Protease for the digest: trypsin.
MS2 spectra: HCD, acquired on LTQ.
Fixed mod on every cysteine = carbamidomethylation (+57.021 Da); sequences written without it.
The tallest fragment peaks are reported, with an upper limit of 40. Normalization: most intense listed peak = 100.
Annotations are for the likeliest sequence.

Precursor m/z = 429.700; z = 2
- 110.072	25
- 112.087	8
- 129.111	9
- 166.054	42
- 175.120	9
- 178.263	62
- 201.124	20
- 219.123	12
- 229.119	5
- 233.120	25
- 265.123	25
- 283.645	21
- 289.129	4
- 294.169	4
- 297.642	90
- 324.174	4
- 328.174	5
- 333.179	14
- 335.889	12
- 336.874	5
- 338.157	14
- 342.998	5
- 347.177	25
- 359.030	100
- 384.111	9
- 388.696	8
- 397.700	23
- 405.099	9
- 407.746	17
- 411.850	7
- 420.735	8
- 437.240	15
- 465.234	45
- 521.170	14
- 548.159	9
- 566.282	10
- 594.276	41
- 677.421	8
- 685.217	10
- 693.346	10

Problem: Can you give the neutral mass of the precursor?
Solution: Multiplying (m/z − 1.00728) by 2 gives a neutral mass of 857.385 Da.

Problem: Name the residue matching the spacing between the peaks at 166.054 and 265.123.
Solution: The residue matching the gap of 99.069 is valine (V), residue mass 99.068.

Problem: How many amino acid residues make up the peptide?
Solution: Residue count: 7.

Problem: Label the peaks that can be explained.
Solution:
166.05 → y1 +M(+15.99)
265.12 → y2 +V
328.17 → b3 +RGN
465.23 → b4 +H
233.12 → b4^2
594.28 → b5 +E
297.64 → b5^2
693.35 → b6 +V
347.18 → b6^2
201.12 → y2-CH4SO
289.13 → b5-NH3^2
437.24 → a4
566.28 → a5
397.70 → parent-CH4SO^2
229.12 → internal EV
110.07 → imm H
112.09 → imm R-NH3

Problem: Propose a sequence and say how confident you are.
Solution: {"RGNHEVM(+15.99)": "95%"}

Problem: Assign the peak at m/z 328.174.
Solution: m/z: 328.174 | Ion: b3 | Description: the first 3 residues (RGN), charge 1+

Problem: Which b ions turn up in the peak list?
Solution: b3, b4, b5 and b6.

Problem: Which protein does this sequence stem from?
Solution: Aconitate hydratase (acnA, Q2K397), residues 713 to 719.